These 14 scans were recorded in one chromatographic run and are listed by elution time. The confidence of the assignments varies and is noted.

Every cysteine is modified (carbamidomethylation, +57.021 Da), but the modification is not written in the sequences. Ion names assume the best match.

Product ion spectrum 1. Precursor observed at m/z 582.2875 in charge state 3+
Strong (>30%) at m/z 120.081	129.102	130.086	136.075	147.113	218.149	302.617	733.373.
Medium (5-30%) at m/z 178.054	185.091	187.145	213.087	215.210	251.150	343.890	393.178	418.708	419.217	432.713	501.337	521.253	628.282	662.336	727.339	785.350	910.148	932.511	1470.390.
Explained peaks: 147.113 is y(1), 218.149 is y(2), 662.336 is y(6), 733.373 is y(7), 628.282 is b(5), 727.339 is b(6), 432.713 is b(7)(2+), 129.102 is y(1)-H2O, 130.086 is y(1)-NH3, 120.081 is immonium F, 136.075 is immonium Y
Call: YNNHVVHFATVDEAK with an M+1 precursor
Match confidence: near certain, 99%

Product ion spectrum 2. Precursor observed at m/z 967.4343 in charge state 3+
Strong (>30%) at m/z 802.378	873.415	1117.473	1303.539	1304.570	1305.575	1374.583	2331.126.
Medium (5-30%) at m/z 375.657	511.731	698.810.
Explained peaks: 802.378 is y(6), 873.415 is y(7), 1117.473 is y(9), 1303.539 is y(11), 1374.583 is y(12)
Call: TVHQTKAEGDAQEEAGEDEAPEWSQR with an M+2 precursor
Match confidence: toss-up, 55%

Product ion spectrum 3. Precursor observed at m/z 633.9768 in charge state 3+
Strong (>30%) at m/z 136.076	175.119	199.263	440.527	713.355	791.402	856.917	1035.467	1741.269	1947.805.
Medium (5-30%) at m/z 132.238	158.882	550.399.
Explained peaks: 175.119 is y(1), 713.355 is y(12)(2+), 791.402 is y(14)(2+), 856.917 is y(15)(2+), 1035.467 is b(10), 136.076 is immonium Y
Call: GEMGVFLVSDGSERPYR with an M+1 precursor
Match confidence: very likely, 90%

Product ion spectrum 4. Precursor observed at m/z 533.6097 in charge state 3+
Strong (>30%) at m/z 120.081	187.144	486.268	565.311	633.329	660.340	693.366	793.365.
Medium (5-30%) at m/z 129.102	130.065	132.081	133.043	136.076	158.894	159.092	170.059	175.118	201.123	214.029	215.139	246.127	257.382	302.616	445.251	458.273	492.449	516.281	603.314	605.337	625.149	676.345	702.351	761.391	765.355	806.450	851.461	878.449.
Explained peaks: 175.118 is y(1), 445.251 is y(4), 516.281 is y(5), 603.314 is y(6), 660.340 is y(7), 761.391 is y(8), 120.081 is immonium F, 159.092 is immonium W
Call: WDKIFFTGSANVGR with an M+1 precursor
Match confidence: very likely, 90%

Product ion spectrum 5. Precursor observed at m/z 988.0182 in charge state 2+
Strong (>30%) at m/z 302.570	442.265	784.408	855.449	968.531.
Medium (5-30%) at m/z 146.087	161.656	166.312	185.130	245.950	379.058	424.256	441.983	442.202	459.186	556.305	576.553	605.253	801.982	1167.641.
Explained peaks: 442.265 is y(4), 556.305 is y(5), 784.408 is y(7), 855.449 is y(8), 968.531 is y(9), 1167.641 is y(11), 185.130 is b(2), 424.256 is y(4)-H2O
Call: ALTGTTDFAQIAVENPPTK with an M+1 precursor
Match confidence: very likely, 90%

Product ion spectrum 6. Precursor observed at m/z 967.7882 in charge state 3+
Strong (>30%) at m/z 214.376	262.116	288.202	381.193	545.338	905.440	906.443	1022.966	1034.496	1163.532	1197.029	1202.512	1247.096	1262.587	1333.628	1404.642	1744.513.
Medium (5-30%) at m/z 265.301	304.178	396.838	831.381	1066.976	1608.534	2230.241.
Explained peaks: 288.202 is y(2), 545.338 is y(4), 905.440 is y(7), 1034.496 is y(8), 1163.532 is y(9), 1262.587 is y(10), 1333.628 is y(11), 1022.966 is y(18)(2+), 1197.029 is y(21)(2+), 262.116 is b(3), 906.443 is y(7) iso1
Call: GFGFVNFSTHDSAQ[Deamidated]AAVEEMNDKEIR with an M+1 precursor
Match confidence: long shot, 30%
Other possibilities: GFGFVN[Deamidated]FSTHDSAQAAVEEMNDKEIR with an M+1 precursor, long shot, 30%; GFGFVNFSTHDSAQAAVEEMNDKEIR with an M+2 precursor, long shot, 25%

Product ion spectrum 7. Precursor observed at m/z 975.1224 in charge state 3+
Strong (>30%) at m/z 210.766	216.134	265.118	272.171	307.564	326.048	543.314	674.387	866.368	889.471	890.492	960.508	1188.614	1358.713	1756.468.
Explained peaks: 674.387 is y(6), 889.471 is y(8), 960.508 is y(9), 1188.614 is y(11), 1358.713 is y(13), 265.118 is a(2), 216.134 is internal SK
Call: EYSKEFDEEDKYAVDIANTAVVETR with an M+2 precursor
Match confidence: toss-up, 60%

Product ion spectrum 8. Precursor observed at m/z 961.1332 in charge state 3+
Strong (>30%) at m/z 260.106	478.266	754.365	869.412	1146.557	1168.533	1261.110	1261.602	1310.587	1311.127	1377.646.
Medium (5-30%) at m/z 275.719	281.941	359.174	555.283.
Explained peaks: 754.365 is y(6), 869.412 is y(7), 1168.533 is y(10), 1146.557 is y(20)(2+), 1261.110 is y(22)(2+), 260.106 is b(2), 359.174 is b(3), 1261.602 is y(22)(2+) iso1
Call: MQVDNPQETVEAIKQGEIDESLYSR with an M+2 precursor
Match confidence: likely, 80%
Other possibilities: MQVDN[Deamidated]PQETVEAIKQGEIDESLYSR with an M+1 precursor, long shot, 5%

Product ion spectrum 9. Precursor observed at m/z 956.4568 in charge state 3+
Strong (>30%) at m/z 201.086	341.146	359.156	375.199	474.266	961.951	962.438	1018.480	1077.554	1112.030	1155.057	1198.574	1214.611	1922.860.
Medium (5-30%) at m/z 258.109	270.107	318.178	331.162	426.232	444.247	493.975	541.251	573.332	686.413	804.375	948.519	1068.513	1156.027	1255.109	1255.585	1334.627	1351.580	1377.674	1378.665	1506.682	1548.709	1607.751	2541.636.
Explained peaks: none
Call: not identified

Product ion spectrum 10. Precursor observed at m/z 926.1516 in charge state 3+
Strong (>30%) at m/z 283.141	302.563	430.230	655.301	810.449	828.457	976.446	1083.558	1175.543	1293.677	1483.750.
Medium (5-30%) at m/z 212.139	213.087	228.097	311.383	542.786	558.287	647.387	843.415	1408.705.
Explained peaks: 430.230 is y(4), 558.287 is y(6), 1083.558 is y(10), 1293.677 is y(12), 1408.705 is y(13), 828.457 is b(7), 647.387 is b(6)-H2O, 810.449 is b(7)-H2O, 213.087 is internal DP, 283.141 is internal PGQ
Call: HIVLTTYPGQSGIDPIPLEWGAPDAK with an M+1 precursor
Match confidence: toss-up, 60%

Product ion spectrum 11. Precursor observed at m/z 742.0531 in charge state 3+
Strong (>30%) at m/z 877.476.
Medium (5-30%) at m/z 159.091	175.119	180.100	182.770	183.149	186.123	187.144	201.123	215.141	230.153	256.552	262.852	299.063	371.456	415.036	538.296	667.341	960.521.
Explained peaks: 175.119 is y(1), 538.296 is y(4), 667.341 is y(5), 877.476 is y(7), 230.153 is b(2), 960.521 is y(8)-CH4SO, 187.144 is internal TI-CO, 215.141 is internal TI
Call: TKYTIYESVIM[Oxidation]PIESYLR with an M+2 precursor
Match confidence: very likely, 90%

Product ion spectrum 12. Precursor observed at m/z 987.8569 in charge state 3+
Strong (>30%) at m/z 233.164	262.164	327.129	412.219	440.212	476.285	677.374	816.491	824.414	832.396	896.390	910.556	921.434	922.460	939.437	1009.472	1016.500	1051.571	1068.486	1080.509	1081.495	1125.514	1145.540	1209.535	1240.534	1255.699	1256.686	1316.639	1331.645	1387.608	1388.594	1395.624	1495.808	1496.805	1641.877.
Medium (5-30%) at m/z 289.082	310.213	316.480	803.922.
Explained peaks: 896.390 is y(7), 1009.472 is y(8), 1080.509 is y(9), 476.285 is b(4), 816.491 is b(7), 1256.686 is b(11), 677.374 is b(12)(2+), 832.396 is y(7)-CH4SO, 1331.645 is y(12)-CH4SO, 310.213 is internal VLP
Call: AYKLQVLPDN[Deamidated]IPVLSVEALTTM[Oxidation]GWER with an M+1 precursor
Match confidence: toss-up, 60%
Other possibilities: AYKLQVLPDNIPVLSVEALTTM[Oxidation]GWER with an M+2 precursor, long shot, 25%

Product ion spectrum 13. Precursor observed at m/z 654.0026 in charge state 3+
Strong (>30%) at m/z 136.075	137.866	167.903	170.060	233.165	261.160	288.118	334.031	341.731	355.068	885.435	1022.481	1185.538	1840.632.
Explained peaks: 885.435 is y(7), 1022.481 is y(8), 1185.538 is y(9), 261.160 is b(2), 233.165 is a(2), 288.118 is internal TAD, 136.075 is immonium Y
Call: IFTADIIYHLFDDFTK with an M+1 precursor
Match confidence: very likely, 90%

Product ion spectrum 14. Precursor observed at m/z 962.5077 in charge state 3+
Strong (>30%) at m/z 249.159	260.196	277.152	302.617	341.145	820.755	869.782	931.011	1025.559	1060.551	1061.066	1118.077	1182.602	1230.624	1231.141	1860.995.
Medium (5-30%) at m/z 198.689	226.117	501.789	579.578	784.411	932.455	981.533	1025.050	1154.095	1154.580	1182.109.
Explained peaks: 260.196 is y(2), 1860.995 is y(17), 931.011 is y(17)(2+), 981.533 is y(18)(2+), 1025.050 is y(19)(2+), 1118.077 is y(21)(2+), 1182.109 is y(23)(2+), 1230.624 is y(24)(2+), 820.755 is y(24)(3+), 869.782 is y(25)(3+), 277.152 is b(2), 249.159 is a(2), 226.117 is internal PGA, 341.145 is internal PGAD, 1025.559 is y(19)(2+) iso1, 1182.602 is y(23)(2+) iso1
Call: YIFPGADASTPLGFVVDRLEAAGFEIK with an M+2 precursor
Match confidence: very likely, 90%

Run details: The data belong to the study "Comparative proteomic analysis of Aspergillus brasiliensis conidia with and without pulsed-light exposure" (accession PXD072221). The sample was prepared from Aspergillus brasiliensis CBS 101740. Conditions of this sample: strain: CBS 101740; material: conidia; treatment: untreated control; dose: 0 J/cm2. Digestion of the proteins employed trypsin. For these measurements the instrument was Q Exactive HF.